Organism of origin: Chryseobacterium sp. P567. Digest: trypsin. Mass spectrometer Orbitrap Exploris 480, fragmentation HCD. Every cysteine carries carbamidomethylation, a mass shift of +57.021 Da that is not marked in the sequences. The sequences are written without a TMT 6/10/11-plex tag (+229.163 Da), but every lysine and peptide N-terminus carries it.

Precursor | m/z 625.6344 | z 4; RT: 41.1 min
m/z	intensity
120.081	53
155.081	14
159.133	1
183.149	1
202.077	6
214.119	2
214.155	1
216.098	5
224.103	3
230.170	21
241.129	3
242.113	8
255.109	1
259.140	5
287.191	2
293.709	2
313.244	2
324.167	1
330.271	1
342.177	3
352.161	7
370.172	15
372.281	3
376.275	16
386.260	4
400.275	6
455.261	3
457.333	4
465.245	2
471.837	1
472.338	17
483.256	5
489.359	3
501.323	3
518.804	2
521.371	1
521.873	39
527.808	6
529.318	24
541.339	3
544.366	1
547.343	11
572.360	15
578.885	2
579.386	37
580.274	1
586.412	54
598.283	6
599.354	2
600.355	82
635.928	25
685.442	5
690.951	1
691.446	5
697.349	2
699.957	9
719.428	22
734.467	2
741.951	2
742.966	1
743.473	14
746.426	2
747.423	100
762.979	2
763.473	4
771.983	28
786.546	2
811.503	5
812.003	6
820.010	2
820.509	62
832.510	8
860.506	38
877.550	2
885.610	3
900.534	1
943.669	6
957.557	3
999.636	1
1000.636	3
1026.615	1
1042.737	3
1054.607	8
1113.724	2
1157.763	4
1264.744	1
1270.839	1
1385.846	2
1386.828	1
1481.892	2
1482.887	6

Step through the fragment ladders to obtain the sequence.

The 4+ precursor ion, m/z 625.6344, has neutral mass 2498.508 Da.

Take water plus a proton (19.018) as the start and read the y series from the C-terminus:
y1 376.275: +357.257 = K(+229.16)
y2 489.359: +113.084 = L/I
y3 586.412: +97.053 = P
y4 943.669: +357.257 = K(+229.16)
y5 1042.737: +99.068 = V
y6 1157.763: +115.026 = D
y7 1270.839: +113.076 = L/I
Beyond the last y ion, up to the whole peptide (MH+): 1228.68 = a gap (residues unknown)

The b ladder begins at 1.007 (a proton) and is read from the N-terminus:
b1 287.191: +286.184 = G with the terminal +229.16
b2 400.275: +113.084 = L/I
b3 529.318: +129.043 = E
b4 600.355: +71.037 = A
b5 747.423: +147.068 = F
b6 860.506: +113.083 = L/I
b7 957.557: +97.051 = P

Given the precursor mass, the b ion at 957.557 and the y ion at 1270.839 break bonds that are 272.13 apart: a gap (residues unknown)

The steps fix GLEAFLP<gap 272.13>LDVKPLK, where a mass stands for residues that they leave open. Each L may be isoleucine.

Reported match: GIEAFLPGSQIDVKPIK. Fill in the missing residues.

GSQ accounts for the 272.13 gap (calc. 272.112).
Its calculated mass is 2498.508 Da, and the precursor gives 2498.508.

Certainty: secure, 99%
Assignments: 747.423 b5; 600.355 b4; 820.509 y11^2; 586.412 y3; 120.081 imm(F); 521.873 y5^2; 860.506 b6; 579.386 y6^2; 771.983 y10^2; 635.928 y7^2; 529.318 b3; 719.428 a5; 230.170 cleaved tag; 472.338 y4^2; 376.275 y1; 572.360 a4; 370.172 PGSQ internal; 155.081 PG internal; 743.473 y9^2; 547.343 y11^3; 699.957 y8^2; 242.113 PGS internal; 832.510 a6; 943.669 y4; 598.283 PGSQID internal; 400.275 b2; 812.003 y11-17^2; 216.098 SQ internal; 691.446 y8-17^2; 483.256 PGSQI internal; 811.503 y11-18^2; 685.442 IDVK internal; 1157.763 y6; 457.333 VK internal; 763.473 y10-17^2; 224.103 PGS-18 internal; 1042.737 y5; 957.557 b7; 372.281 a2; 501.323 a3; 489.359 y2; 762.979 y10-18^2; 287.191 b1; 734.467 y9-18^2; 293.709 y3^2; 1270.839 y7; 690.951 y8-18^2